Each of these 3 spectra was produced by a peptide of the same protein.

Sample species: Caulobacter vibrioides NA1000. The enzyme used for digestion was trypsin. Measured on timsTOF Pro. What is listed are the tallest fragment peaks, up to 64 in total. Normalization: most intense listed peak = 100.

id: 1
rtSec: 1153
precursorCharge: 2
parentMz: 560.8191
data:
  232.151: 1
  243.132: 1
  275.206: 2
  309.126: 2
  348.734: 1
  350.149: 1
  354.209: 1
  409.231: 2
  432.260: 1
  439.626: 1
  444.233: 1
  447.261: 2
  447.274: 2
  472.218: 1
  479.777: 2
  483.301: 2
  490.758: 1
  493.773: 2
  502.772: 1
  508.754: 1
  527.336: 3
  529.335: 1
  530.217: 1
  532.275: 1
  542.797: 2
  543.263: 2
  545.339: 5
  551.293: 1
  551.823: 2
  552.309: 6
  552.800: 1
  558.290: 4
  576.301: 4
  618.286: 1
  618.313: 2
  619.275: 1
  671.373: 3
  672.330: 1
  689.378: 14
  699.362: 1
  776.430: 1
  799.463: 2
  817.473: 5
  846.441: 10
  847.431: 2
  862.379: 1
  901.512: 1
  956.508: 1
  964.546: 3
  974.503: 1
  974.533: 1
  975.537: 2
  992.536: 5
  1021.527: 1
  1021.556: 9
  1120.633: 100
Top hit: VGFKIEGDKK [0.99]
Identified fragments: y2+ 275.206, b4+ 432.260, y4+ 447.261, y9-NH3++ 502.772, b5-H2O+ 527.336, b5+ 545.339, p-H2O++ 551.823, p-NH3++ 552.309, y5-H2O+ 558.290, y5+ 576.301, y6-H2O+ 671.373, y6+ 689.378, y7-H2O+ 799.463, y7+ 817.473, b8+ 846.441, b9-H2O+ 956.508, y8+ 964.546, b9+ 974.533, y9+ 1021.556, p+ 1120.633

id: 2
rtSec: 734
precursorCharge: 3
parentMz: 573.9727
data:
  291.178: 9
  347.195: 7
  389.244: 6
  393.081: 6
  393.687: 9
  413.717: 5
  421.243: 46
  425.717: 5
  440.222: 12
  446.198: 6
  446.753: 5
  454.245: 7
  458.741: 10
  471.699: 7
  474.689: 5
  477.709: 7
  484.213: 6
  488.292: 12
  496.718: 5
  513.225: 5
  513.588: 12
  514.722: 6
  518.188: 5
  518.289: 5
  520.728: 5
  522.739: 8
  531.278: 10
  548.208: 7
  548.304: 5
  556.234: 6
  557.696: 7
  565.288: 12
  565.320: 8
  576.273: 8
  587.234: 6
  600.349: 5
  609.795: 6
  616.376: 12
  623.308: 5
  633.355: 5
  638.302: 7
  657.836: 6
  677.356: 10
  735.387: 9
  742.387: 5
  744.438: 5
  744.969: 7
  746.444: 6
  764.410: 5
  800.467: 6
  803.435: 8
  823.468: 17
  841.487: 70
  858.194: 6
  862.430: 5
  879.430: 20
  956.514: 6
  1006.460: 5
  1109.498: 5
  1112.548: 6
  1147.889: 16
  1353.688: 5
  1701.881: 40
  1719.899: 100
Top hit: HTKPTQADPQGGIKNK [0.99]
Identified fragments: y3+ 389.244, y8++ 421.243, b8++ 440.222, internal PTQAD 513.225, b5+ 565.320, b12++ 609.795, y6+ 616.376, b13-NH3++ 657.836, y13++ 677.356, y7+ 744.438, b7+ 764.410, y8+ 841.487, b8+ 879.430, y9+ 956.514, y13+ 1353.688, p+ 1719.899

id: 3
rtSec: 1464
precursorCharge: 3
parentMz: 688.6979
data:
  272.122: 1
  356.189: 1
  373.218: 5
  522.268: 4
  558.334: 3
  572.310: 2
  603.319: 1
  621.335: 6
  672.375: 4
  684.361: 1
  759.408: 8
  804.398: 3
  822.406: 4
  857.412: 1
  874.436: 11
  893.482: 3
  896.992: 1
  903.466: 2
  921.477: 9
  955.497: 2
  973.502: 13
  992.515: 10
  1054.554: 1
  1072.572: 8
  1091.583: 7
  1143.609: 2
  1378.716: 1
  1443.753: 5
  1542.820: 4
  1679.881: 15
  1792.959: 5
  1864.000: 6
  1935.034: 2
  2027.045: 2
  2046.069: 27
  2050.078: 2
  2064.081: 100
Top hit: EAALHVSNVAVVDSNGKPTR [0.99]
Identified fragments: b3+ 272.122, y3-NH3+ 356.189, y3+ 373.218, b5+ 522.268, y5+ 558.334, y11++ 572.310, b6-H2O+ 603.319, b6+ 621.335, y6+ 672.375, y7+ 759.408, b8-H2O+ 804.398, b8+ 822.406, y8-NH3+ 857.412, y8+ 874.436, a9+ 893.482, y17++ 896.992, b9-H2O+ 903.466, b9+ 921.477, y9-H2O+ 955.497, y9+ 973.502, b10+ 992.515, y10-H2O+ 1054.554, y10+ 1072.572, b11+ 1091.583, y11+ 1143.609, y14+ 1443.753, y15+ 1542.820, y16+ 1679.881, y17+ 1792.959, y18+ 1864.000, y19+ 1935.034, p+ 2064.081

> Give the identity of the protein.
Large ribosomal subunit protein uL24 (rplX, B8H4E5).

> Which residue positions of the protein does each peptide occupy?
HTKPTQADPQGGIKNK (46-61), EAALHVSNVAVVDSNGKPTR (62-81), VGFKIEGDKK (82-91).

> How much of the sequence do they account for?
Together they cover 46 out of 104 residues (44%).